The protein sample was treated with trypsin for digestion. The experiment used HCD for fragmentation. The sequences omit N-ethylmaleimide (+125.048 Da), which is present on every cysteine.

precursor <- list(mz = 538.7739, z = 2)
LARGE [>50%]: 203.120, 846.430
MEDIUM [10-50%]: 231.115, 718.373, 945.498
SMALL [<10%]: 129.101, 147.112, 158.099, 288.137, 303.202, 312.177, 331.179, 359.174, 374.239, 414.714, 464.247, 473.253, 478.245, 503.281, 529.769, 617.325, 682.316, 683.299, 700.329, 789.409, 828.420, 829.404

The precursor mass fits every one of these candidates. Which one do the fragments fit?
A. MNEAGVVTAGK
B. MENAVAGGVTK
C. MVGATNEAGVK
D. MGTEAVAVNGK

MVGATNEAGVK, labeled C.

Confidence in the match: 99%
Annotation: y1-H2O 129.101, y1 147.112, a2 203.120, b2 231.115, b3 288.137, y3 303.202, a4 331.179, b4 359.174, y4 374.239, y9-H2O++ 414.714, y10-H2O++ 464.247, y10++ 473.253, y5 503.281, precursor-H2O++ 529.769, y6 617.325, y7 718.373, y8 789.409, y9-H2O 828.420, y9-NH3 829.404, y9 846.430, y10 945.498